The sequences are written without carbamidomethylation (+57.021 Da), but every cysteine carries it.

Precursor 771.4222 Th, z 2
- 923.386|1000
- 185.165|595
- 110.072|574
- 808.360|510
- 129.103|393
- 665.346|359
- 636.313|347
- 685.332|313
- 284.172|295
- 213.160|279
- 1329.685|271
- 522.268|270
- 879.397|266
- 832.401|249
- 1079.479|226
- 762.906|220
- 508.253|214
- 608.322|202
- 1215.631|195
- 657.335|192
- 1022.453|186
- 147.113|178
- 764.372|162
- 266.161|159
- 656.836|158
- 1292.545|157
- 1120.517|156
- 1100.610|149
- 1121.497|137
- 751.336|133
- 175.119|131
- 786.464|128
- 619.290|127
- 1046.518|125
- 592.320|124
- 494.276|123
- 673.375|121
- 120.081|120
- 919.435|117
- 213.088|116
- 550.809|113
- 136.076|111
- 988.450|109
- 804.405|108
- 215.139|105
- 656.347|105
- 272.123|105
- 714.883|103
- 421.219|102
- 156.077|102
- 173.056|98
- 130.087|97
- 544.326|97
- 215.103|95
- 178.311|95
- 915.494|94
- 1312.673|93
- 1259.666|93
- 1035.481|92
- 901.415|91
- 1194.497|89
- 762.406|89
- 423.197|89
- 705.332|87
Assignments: y1 (147.113) | y2 (284.172) | y4 (544.326) | y5 (673.375) | y6 (786.464) | y9 (1100.610) | y9²⁺ (550.809) | y10 (1215.631) | y10²⁺ (608.322) | y11 (1329.685) | y11²⁺ (665.346) | y12²⁺ (714.883) | b2 (213.160) | y1-H2O (129.103) | y1-NH3 (130.087) | y2-H2O (266.161) | y5-NH3 (656.347) | y11-NH3 (1312.673) | y11-NH3²⁺ (656.836) | a2 (185.165) | prec-H2O²⁺ (762.406) | prec-NH3²⁺ (762.906) | imm H (110.072) | imm F (120.081) | y11-NH3²⁺ 13C (657.335)
Putative peptide: LVNN[Deamidated]GEKLEFLHK (98%)
PTMs: deamidation on N4; Chemical formula: C70H112N18O21; Calculated monoisotopic mass: 1540.8249 Da; Mass error: +3.2 ppm; Intensity explained: 44%; Bond coverage: 9 of 12; Precursor neutral mass: 1540.830 Da; Residues the ladder does not order: G5-K7, F10-L11

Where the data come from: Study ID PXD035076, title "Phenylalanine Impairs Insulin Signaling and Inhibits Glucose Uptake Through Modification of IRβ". The biological material was derived from Homo sapiens. Sample details: strain: HepG2; material: cells; genotype: ectopic expression of FLAG-tagged insulin receptor; extract: anti-FLAG immunoprecipitation of insulin receptor, on-bead trypsin digest. Proteins were cut into peptides with trypsin. The instrument in this experiment was Orbitrap Fusion Lumos; ions were fragmented by HCD.